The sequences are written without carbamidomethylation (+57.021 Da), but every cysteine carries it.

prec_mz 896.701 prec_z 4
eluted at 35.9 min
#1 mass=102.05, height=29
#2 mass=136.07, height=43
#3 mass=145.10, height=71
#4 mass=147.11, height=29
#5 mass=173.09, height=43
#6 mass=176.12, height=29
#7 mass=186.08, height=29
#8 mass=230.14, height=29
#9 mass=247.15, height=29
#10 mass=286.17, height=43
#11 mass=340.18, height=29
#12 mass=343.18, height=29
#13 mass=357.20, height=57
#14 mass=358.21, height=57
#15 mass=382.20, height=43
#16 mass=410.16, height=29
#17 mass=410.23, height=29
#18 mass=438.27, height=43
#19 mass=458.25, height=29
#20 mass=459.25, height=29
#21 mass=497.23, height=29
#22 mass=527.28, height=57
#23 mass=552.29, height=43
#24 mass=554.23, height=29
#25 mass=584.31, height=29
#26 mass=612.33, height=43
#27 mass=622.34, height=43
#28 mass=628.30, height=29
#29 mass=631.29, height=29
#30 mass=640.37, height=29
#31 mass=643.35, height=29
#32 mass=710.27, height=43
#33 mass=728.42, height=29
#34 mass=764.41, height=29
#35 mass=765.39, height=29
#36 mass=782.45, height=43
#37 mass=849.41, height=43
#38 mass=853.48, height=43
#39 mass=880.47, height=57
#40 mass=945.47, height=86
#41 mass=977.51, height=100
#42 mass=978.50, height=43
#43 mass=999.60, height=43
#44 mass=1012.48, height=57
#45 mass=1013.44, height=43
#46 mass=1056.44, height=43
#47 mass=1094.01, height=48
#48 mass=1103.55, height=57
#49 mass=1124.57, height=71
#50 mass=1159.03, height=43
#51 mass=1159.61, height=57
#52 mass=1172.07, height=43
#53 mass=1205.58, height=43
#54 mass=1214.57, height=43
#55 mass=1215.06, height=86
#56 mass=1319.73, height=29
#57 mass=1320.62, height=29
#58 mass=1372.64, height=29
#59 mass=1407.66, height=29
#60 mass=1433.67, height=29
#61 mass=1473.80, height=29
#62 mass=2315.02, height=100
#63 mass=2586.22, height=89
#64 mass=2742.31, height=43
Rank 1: TAIAVTTLAGVSAIGAYYYYTQQAESQDEDKKK (prob. 90%)
Modifications: none
Calculated mass: 3582.7730 Da
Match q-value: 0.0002
Peaks accounted for: 147.11 is y1 | 977.51 is y8 | 1433.67 is y12 | 849.41 is y14^2 | 1012.48 is y16^2 | 1094.01 is y17^2 | 2315.02 is y19 | 1214.57 is y20^2 | 2586.22 is y22 | 2742.31 is y24 | 173.09 is b2 | 286.17 is b3 | 1205.58 is y20-18^2 | 438.27 is b5-18 | 640.37 is b7-18 | 145.10 is a2 | 136.07 is immonium Y

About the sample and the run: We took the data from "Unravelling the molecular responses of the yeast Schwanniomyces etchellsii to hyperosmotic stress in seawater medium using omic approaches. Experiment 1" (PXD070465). Conditions of this sample: organism: Schwanniomyces etchellsii; strain: CECT 11406; material: yeast cells. Digestion was done with trypsin. Source instrument: TripleTOF 6600+.